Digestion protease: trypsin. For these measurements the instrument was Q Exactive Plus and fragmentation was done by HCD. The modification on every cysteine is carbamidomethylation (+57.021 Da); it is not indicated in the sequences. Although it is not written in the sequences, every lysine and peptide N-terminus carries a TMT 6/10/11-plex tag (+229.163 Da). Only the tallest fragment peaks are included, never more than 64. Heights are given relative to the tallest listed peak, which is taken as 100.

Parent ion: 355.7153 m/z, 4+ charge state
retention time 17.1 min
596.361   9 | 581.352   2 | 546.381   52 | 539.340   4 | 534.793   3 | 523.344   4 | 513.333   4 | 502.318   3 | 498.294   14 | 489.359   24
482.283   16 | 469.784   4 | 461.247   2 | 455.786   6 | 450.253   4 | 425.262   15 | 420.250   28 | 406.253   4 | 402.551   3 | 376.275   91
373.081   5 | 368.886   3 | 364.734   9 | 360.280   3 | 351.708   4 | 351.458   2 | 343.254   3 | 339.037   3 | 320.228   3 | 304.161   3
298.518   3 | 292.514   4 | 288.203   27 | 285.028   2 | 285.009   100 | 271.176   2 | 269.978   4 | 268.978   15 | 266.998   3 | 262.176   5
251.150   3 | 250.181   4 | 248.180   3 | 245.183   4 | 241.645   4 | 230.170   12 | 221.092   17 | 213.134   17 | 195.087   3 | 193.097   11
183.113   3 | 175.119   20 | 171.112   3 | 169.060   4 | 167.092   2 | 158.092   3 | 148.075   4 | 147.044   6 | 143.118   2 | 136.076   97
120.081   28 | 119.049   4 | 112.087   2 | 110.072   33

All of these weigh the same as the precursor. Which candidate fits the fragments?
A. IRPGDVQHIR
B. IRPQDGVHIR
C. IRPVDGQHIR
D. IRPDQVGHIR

Chosen: D (IRPDQVGHIR). Matched b and y ions stand at 8 for A, 10 for B, 8 for C and 13 for D.

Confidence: 99%
Fragment matches:
- y1+, 175.12
- y2+, 288.20
- y3+, 425.26
- y3++, 213.13
- y4+, 482.28
- y4++, 241.65
- y5+, 581.35
- y8++, 461.25
- b1+, 343.25
- b2++, 250.18
- b5++, 420.25
- b6++, 469.78
- b7++, 498.29
- y1-NH3+, 158.09
- y2-NH3+, 271.18
- precursor-NH3++++, 351.46
- imm(H), 110.07
- imm(R-NH3), 112.09
- cleaved tag, 230.17